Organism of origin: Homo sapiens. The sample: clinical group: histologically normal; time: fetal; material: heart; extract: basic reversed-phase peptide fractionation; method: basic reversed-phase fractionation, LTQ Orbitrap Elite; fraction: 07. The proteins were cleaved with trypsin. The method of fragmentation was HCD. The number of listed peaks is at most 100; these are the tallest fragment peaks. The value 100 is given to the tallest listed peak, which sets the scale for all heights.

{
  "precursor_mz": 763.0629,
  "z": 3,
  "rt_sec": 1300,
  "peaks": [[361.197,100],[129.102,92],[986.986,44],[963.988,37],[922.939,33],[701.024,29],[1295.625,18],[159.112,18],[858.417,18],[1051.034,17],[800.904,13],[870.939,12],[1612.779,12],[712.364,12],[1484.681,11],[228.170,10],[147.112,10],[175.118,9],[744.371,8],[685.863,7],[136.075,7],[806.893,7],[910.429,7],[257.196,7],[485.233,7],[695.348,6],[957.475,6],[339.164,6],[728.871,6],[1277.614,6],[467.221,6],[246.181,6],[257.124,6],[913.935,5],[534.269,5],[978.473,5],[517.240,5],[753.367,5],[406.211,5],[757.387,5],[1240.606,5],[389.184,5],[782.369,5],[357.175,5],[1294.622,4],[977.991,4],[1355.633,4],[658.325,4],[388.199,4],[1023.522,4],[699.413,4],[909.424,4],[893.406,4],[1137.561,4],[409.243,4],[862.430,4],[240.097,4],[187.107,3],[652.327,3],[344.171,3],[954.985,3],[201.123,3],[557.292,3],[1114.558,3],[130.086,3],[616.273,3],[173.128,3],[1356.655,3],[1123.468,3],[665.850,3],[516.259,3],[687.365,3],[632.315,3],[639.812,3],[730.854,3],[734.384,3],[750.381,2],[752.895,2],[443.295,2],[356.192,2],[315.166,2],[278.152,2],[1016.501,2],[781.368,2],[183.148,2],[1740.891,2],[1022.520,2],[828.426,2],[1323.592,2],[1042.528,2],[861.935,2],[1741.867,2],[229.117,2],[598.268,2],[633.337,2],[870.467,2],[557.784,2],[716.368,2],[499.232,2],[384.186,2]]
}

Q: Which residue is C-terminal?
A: Arginine, R.

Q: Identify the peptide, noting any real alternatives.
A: SVKKEDTEKERPVEVGDWR
Match confidence: 99%
Alternative assignments: none in contention

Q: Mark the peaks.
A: y2 (361.20), y16++ (986.99), b17++ (963.99), y15++ (922.94), y17+++ (701.02), a2 (159.11), y14++ (858.42), y17++ (1051.03), y13++ (800.90), internal VK (228.17), y1 (175.12), y11++ (685.86), internal KK (257.20), y8 (957.48), y15-H2O++ (913.94), y16-NH3++ (978.47), prec-NH3+++ (757.39), y16+++ (658.33), b2 (187.11), y2-NH3 (344.17), b17-H2O++ (954.99), internal VE-CO (201.12), y9++ (557.29), b11++ (665.85), b6 (687.37), y5 (632.32), y12++ (750.38), b4 (443.30), b14++ (828.43), y17-NH3++ (1042.53), internal VE (229.12)